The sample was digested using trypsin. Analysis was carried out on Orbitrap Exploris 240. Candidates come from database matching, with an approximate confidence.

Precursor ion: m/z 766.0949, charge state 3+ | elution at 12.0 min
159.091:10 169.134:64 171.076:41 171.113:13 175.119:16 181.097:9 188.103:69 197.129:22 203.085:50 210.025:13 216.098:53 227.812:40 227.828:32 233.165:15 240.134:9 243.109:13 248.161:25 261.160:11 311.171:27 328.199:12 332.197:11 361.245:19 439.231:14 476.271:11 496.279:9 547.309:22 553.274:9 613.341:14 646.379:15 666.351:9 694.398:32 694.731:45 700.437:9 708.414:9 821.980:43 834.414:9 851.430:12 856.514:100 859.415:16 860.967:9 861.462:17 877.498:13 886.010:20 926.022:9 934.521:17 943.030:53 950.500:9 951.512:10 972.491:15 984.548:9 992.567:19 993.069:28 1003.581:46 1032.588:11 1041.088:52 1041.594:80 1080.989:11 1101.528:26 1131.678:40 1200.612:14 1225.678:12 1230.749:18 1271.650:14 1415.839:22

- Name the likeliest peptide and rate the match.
  NTPVNQGGIGQVKFPLVADLTK
Reliability: 0.99
Runners-up: none

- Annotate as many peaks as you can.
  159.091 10 n/a
169.134 64 int. PV-CO
171.076 41 n/a
171.113 13 int. GI
175.119 16 n/a
181.097 9 n/a
188.103 69 a2
197.129 22 int. PV
203.085 50 n/a
210.025 13 n/a
216.098 53 b2
227.812 40 n/a
227.828 32 n/a
233.165 15 n/a
240.134 9 n/a
243.109 13 int. NQ
248.161 25 y2
261.160 11 n/a
311.171 27 int. PVN
328.199 12 n/a
332.197 11 n/a
361.245 19 y3
439.231 14 int. PVNQ
476.271 11 y4
496.279 9 int. PLVAD
547.309 22 y5
553.274 9 int. PVNQGG
613.341 14 n/a
646.379 15 y6
666.351 9 n/a
694.398 32 y20+++
694.731 45 y20+++ iso1
700.437 9 n/a
708.414 9 y13++
821.980 43 y16++
834.414 9 n/a
851.430 12 n/a
856.514 100 y8
859.415 16 n/a
860.967 9 n/a
861.462 17 n/a
877.498 13 y17-NH3++
886.010 20 y17++
926.022 9 n/a
934.521 17 y18-NH3++
943.030 53 y18++
950.500 9 n/a
951.512 10 n/a
972.491 15 n/a
984.548 9 n/a
992.567 19 y19++
993.069 28 y19++ iso1
1003.581 46 y9
1032.588 11 y20-NH3++
1041.088 52 y20++
1041.594 80 y20++ iso1
1080.989 11 n/a
1101.528 26 n/a
1131.678 40 y10
1200.612 14 n/a
1225.678 12 n/a
1230.749 18 y11
1271.650 14 n/a
1415.839 22 y13